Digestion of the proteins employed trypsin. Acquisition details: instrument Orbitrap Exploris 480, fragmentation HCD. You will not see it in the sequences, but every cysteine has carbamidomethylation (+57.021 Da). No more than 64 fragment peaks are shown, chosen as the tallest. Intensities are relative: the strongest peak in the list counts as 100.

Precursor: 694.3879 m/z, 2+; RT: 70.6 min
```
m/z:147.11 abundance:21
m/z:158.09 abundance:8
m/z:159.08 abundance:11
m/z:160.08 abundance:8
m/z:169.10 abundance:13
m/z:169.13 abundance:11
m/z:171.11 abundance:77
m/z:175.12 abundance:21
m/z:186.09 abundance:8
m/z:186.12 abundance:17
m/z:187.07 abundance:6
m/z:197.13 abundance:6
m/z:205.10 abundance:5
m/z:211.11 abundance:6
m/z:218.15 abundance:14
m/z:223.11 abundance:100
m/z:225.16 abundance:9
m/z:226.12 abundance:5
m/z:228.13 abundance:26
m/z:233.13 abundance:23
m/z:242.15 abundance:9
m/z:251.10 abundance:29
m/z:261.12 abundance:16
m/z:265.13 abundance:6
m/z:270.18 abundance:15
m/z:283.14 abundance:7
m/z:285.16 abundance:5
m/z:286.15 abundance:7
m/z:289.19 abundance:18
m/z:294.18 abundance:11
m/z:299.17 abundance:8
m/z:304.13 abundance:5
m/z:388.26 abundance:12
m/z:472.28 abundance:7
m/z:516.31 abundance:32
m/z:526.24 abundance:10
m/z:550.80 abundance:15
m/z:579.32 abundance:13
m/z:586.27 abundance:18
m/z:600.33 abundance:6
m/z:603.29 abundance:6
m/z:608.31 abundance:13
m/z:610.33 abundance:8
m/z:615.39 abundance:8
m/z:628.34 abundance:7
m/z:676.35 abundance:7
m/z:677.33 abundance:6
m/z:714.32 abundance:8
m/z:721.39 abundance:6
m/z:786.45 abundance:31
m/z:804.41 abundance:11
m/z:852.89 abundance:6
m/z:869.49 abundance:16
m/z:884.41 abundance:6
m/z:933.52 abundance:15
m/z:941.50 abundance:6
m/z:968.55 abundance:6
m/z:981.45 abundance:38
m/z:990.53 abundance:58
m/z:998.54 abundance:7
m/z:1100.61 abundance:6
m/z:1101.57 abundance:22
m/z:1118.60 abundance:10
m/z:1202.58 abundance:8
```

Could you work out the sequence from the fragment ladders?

Precursor (2+) at m/z 694.3879: neutral mass 1386.761 Da.

For the y series, read from the C-terminus and start from water plus a proton (19.018):
y1 147.11: +128.09 = K
y2 218.15: +71.04 = A
y3 289.19: +71.04 = A
y4 388.26: +99.07 = V
y(n) 516.31: +128.05 = a gap (could be Q, or A + G, in either order)
y(n) 615.39: +99.08 = V
y(n) 786.45: +171.06 = a gap (could be G + N, in either order)
y(n) 933.52: +147.07 = F
y(n) 990.53: +57.01 = G
y(n) 1118.60: +128.07 = Q
How far from the last y ion to MH+? 269.17 = a gap (could be L/I + R, in either order)

The b ions, taken from the N-terminus, build up from a proton (1.007):
b2 171.11: +170.10 = a gap (could be A + V, or G + L/I, in either order)
b3 270.18: +99.07 = V

Together the steps give <170.10>VQGF<171.06>V<128.05>VAAK, with each open stretch written as its mass.

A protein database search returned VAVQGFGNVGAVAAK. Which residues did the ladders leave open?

VA weighs 170.106, for the gap of 170.10.
GN weighs 171.064, for the gap of 171.06.
GA weighs 128.059, for the gap of 128.05.
Whole peptide: calculated 1386.762 Da, measured 1386.761.

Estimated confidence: firm, 99%
Ion assignments: y1 at 147.11 | y2 at 218.15 | y3 at 289.19 | y4 at 388.26 | y6 at 516.31 | y7 at 615.39 | y9 at 786.45 | y10 at 933.52 | y11 at 990.53 | y12 at 1118.60 | b2 at 171.11 | b3 at 270.18 | y12-NH3 at 1101.57 | internal VGA at 228.13 | internal AVA at 242.15 | internal VQG at 285.16 | internal AVQ at 299.17